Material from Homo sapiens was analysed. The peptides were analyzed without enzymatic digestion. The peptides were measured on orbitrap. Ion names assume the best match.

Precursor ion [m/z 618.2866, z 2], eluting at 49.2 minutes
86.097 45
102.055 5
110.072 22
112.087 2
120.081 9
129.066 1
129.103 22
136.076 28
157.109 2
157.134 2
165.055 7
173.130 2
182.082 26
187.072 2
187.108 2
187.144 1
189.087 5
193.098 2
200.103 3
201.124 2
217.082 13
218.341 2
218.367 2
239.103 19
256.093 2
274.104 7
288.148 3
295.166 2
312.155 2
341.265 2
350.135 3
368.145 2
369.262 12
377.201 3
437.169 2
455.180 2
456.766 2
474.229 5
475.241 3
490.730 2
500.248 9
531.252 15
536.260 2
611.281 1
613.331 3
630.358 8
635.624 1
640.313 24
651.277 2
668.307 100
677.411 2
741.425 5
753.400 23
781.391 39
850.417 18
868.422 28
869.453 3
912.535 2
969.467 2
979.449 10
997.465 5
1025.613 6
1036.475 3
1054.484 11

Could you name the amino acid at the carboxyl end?
Y, tyrosine.

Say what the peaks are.
86.10	imm(L/I)
102.06	imm(E)
110.07	imm(H)
112.09	imm(R-NH3)
136.08	imm(Y)
173.13	int LS-CO
182.08	y1
187.07	int EG
189.09	int SE-CO
201.12	int LS
217.08	int SE
239.10	y2
256.09	int SEG-H2O
274.10	int SEG
288.15	b2
350.14	y3-H2O
368.15	y3
437.17	y4-H2O
455.18	y4
474.23	b3
490.73	b8-NH3++
531.25	b4
640.31	a5
651.28	b5-NH3
668.31	b5
753.40	a6
781.39	b6
850.42	b7-H2O
868.42	b7
969.47	a8
979.45	b8-H2O
997.47	b8
1036.48	b9-H2O
1054.48	b9

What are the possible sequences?
RMWGHLSEGY 99%

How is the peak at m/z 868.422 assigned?
The ion b7 accounts for m/z 868.422: the first 7 residues (RMWGHLS), charge 1+.

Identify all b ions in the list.
b2, b3, b4, b5, b6, b7, b8 and b9.

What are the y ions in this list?
y1, y2, y3 and y4.